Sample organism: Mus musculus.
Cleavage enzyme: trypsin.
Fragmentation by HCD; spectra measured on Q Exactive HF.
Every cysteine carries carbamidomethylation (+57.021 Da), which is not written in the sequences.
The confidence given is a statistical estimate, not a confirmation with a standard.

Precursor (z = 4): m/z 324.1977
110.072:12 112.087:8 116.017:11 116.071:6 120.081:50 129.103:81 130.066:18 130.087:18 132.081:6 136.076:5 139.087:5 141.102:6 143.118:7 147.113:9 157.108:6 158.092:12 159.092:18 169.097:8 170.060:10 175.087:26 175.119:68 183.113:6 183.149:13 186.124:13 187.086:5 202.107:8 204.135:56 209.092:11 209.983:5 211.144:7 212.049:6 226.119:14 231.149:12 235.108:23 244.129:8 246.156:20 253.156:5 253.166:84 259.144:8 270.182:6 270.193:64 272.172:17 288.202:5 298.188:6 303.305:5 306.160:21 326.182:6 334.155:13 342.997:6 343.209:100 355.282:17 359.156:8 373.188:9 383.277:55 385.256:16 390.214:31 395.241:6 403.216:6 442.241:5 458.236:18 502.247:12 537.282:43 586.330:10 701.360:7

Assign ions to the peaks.
175.119 is y1 +R; 246.156 is y2 +A; 343.209 is y3 +P; 458.236 is y4 +D; 586.330 is y5 +K; 701.360 is y6 +D; 270.193 is b2 +LR; 383.277 is b3 +L; 157.108 is y1-18; 158.092 is y1-17; 326.182 is y3-17; 253.166 is b2-17; 288.202 is b5-18^2+; 355.282 is a3; 359.156 is internal DKD; 112.087 is immonium R-17

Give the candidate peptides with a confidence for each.
1. LRLPLDKDPAR, 99%